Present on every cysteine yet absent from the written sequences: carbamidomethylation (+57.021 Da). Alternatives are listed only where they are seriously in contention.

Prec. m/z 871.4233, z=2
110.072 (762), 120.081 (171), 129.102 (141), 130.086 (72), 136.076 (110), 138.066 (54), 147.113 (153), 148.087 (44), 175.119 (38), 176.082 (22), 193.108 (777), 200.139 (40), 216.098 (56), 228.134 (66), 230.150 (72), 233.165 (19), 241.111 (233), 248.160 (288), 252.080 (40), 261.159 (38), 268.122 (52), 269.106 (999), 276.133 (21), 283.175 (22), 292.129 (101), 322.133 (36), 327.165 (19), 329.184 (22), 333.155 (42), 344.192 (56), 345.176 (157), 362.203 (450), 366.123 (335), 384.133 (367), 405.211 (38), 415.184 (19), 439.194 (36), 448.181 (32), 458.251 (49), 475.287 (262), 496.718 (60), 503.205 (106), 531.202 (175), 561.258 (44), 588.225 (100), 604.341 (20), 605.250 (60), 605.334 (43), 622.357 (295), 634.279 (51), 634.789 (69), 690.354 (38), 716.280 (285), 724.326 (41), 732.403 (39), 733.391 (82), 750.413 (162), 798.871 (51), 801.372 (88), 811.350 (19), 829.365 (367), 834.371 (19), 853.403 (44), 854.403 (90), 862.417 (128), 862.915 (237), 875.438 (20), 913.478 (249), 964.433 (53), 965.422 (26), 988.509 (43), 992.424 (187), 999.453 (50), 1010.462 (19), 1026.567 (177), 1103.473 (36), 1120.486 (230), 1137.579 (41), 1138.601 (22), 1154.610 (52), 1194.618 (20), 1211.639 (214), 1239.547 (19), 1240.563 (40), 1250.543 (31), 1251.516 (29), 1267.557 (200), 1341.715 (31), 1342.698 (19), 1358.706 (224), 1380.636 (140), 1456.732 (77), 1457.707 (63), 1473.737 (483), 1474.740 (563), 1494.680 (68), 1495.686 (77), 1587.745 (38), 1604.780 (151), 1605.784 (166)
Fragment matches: y(1) +K 147.113; y(2) +T 248.160; y(3) +N 362.203; y(4) +L 475.287; y(5) +F 622.357; y(6) +Q 750.413; y(7) +Y 913.478; y(8) +L 1026.567; y(9) +Q 1154.610; y(10) +G 1211.639; y(11) +F 1358.706; y(12) +D 1473.737; y(13) +M 1604.780; b(2) +HM 269.106; b(3) +D 384.133; b(4) +F 531.202; b(5) +G 588.225; b(6) +Q 716.280; b(7) +L 829.365; b(7)++ 415.184; b(8) +Y 992.424; b(8)++ 496.718; b(9) +Q 1120.486; b(10) +F 1267.557; b(10)++ 634.279; b(11) +L 1380.636; b(12) +N 1494.680; y(1)-H2O 129.102; y(1)-NH3 130.086; y(2)-H2O 230.150; y(3)-H2O 344.192; y(3)-NH3 345.176; y(5)-H2O 604.341; y(5)-NH3 605.334; y(6)-H2O 732.403; y(6)-NH3 733.391; y(10)-NH3 1194.618; y(13)-NH3 1587.745; b(3)-H2O 366.123; b(7)-H2O 811.350; a(2) 241.111; a(4) 503.205; a(7) 801.372; a(8) 964.433; prec-H2O++ 862.417; prec-NH3++ 862.915; int(LN-CO) 200.139; int(NT) 216.098; int(LN) 228.134; int(FL-CO) 233.165; int(FL) 261.159; int(QF) 276.133; int(YQ) 292.129; int(LNT) 329.184; int(FGQ) 333.155; int(QLY) 405.211; int(YQF) 439.194; int(DFGQ) 448.181; H immonium 110.072; F immonium 120.081; Y immonium 136.076; y(12) 13C 1474.740; b(12) 13C 1495.686; y(13) 13C 1605.784
Possible peptides:
1. HMDFGQLYQFLNTK, probability 99%
Modified residues: none | Calculated mass: 1740.8294 Da | Share of listed intensity explained: 83% | Bond coverage: 13 of 13 | From protein: RWD domain-containing protein 2B (RWDD2B, P57060) | Species: Homo sapiens

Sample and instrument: Material from Homo sapiens was analysed. For these spectra the fragmentation method was HCD.